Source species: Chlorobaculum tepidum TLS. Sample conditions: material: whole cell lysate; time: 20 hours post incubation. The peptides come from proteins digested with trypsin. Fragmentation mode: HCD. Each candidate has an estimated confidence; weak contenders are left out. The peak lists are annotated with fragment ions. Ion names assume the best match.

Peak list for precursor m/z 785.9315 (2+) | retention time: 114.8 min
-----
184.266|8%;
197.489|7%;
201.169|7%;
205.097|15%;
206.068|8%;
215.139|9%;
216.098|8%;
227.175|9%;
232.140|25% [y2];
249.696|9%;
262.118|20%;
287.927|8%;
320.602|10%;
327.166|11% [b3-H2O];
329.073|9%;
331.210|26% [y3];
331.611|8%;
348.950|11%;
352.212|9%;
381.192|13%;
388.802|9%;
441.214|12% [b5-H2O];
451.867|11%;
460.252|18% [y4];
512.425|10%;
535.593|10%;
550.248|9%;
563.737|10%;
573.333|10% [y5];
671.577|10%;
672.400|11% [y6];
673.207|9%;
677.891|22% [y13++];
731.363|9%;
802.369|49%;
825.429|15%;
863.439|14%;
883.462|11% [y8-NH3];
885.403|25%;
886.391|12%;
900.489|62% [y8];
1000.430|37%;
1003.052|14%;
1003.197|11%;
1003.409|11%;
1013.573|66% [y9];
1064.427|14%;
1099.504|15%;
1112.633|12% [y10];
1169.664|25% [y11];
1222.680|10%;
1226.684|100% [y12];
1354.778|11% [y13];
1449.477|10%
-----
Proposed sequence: TDKGGVINNVLEVGR (confident)
Error: +0.6 ppm | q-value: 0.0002 | Protein: Small ribosomal subunit protein bS6 (rpsF, Q8KAM1) | Protein positions: 34-48 | Precursor neutral mass: 1569.848 Da | Termini: one end was not made by the enzyme | Residues the ladder does not order: T1-D2, G14-R15